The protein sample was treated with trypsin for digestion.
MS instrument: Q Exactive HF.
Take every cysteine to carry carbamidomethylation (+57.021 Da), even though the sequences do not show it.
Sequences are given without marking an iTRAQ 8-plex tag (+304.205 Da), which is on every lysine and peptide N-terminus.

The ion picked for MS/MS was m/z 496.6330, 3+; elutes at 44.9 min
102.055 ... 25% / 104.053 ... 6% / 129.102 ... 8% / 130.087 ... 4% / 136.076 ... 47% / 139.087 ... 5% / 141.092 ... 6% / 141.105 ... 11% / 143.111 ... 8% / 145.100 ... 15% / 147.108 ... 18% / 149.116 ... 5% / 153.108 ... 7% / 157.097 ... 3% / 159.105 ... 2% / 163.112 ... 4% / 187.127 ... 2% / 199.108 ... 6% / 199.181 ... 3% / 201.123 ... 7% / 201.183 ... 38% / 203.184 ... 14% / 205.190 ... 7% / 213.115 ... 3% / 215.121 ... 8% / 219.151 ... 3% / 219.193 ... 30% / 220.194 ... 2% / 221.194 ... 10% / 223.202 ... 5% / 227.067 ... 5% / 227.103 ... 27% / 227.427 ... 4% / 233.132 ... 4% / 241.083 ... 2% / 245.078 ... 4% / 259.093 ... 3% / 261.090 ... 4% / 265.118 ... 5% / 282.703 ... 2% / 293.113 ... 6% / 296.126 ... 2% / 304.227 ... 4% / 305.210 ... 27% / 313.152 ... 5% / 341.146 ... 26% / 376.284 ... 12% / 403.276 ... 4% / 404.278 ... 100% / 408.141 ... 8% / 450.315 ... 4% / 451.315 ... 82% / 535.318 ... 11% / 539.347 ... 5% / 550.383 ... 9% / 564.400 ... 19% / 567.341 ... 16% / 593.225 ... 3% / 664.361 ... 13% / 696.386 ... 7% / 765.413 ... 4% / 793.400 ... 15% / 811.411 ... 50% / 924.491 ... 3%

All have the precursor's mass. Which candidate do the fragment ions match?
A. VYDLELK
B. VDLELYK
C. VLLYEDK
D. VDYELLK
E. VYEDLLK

E

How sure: 98%
Matched peaks:
ion	m/z
imm E	102.055
imm Y	136.076
internal ED-H2O	227.067
internal ED	245.078
internal YE-CO	265.118
y2(2+)	282.703
internal YE	293.113
tag ion	305.210
a1	376.284
b1	404.278
y1	451.315
a2	539.347
y2	564.400
b2	567.341
b3	696.386
b4-H2O	793.400
b4	811.411
b5	924.491